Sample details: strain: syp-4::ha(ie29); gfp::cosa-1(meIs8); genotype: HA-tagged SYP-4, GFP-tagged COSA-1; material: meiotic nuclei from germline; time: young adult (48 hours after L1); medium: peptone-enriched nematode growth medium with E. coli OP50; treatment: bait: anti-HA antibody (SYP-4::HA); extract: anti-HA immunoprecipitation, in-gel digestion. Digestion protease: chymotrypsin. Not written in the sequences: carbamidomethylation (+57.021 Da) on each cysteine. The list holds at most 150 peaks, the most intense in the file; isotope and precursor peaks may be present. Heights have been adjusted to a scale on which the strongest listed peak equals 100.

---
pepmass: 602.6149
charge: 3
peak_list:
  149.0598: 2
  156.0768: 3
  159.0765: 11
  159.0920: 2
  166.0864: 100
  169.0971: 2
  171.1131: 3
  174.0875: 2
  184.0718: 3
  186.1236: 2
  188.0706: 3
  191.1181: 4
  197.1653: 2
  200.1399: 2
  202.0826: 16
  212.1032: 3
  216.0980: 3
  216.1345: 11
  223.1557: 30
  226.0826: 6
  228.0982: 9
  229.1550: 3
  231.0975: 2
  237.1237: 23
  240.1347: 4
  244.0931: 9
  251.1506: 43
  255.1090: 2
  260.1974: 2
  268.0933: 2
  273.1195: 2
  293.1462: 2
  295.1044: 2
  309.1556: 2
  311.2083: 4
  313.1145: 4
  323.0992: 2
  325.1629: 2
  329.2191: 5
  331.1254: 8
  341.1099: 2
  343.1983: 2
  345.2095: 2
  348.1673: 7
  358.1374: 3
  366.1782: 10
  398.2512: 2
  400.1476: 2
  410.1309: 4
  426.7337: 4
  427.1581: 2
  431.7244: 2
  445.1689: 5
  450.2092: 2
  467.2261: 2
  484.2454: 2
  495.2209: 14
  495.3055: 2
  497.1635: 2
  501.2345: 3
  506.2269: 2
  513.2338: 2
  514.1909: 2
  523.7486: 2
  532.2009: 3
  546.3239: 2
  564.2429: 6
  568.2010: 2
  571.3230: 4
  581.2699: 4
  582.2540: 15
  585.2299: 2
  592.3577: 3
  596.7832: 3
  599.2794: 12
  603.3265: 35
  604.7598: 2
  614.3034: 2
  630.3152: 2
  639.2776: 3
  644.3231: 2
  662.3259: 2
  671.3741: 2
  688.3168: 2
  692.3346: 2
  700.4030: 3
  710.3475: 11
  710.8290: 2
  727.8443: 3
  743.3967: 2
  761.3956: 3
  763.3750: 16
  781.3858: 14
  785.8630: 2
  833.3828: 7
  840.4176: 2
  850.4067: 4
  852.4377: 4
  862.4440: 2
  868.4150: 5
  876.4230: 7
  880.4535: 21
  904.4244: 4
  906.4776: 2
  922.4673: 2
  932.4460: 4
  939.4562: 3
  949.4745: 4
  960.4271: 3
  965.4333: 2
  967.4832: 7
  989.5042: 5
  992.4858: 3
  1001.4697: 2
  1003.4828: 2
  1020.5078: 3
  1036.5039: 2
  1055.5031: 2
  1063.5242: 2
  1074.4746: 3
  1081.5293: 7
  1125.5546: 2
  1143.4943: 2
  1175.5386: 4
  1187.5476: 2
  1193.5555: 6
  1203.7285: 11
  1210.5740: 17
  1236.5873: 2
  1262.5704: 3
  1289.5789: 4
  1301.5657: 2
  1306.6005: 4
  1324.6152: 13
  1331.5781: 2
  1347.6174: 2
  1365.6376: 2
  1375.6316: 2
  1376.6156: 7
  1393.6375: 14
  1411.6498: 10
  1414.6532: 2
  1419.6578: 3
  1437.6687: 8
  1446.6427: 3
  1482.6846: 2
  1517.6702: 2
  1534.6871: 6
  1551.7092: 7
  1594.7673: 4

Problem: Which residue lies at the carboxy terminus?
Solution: F (phenylalanine).

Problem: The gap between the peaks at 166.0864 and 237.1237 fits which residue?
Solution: Taking the difference yields 71.0373, in agreement with alanine (A), residue mass 71.0371.

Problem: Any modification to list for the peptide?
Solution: None.

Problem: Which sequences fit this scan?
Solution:
#1 HLDESKAVSNENSASAF	confident, 99%

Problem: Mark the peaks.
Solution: 159.0765: int(SA), 166.0864: y(1), 171.1131: int(AV), 174.0875: int(SN-CO), 184.0718: int(SN-H2O), 200.1399: int(KA), 202.0826: int(SN), 216.0980: int(NE-CO), 216.1345: int(SK), 223.1557: a(2), 226.0826: int(NE-H2O), 237.1237: y(2), 244.0931: int(NE), 251.1506: b(2), 255.1090: int(NSA-H2O), 273.1195: int(NSA), 313.1145: int(SNE-H2O), 331.1254: int(SNE), 348.1673: b(3)-H2O, 358.1374: int(NEN), 366.1782: b(3), 431.7244: b(8)-H2O++, 445.1689: int(SNEN), 467.2261: a(4), 484.2454: b(9)++, 495.2209: b(4), 564.2429: b(5)-H2O, 582.2540: b(5), 596.7832: b(11)-H2O++, 692.3346: b(6)-H2O, 710.3475: b(6), 763.3750: b(7)-H2O, 781.3858: b(7), 862.4440: b(8)-H2O, 880.4535: b(8), 949.4745: b(9)-H2O, 967.4832: b(9), 1063.5242: b(10)-H2O, 1081.5293: b(10), 1193.5555: b(11)-NH3, 1210.5740: b(11), 1306.6005: b(12)-H2O, 1324.6152: b(12), 1393.6375: b(13)-H2O, 1411.6498: b(13), 1482.6846: b(14), 1551.7092: b(15)-H2O

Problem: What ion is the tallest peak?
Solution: The ion y(1) gives the peak at m/z 166.0864; it corresponds to the last residue (F), charge 1+.

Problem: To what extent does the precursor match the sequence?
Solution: Since the calculated m/z is 602.6149, the error works out to +0.1 ppm.

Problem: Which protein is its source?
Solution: glucuronosyltransferase (ugt-1, Q17403), residues 76 to 92.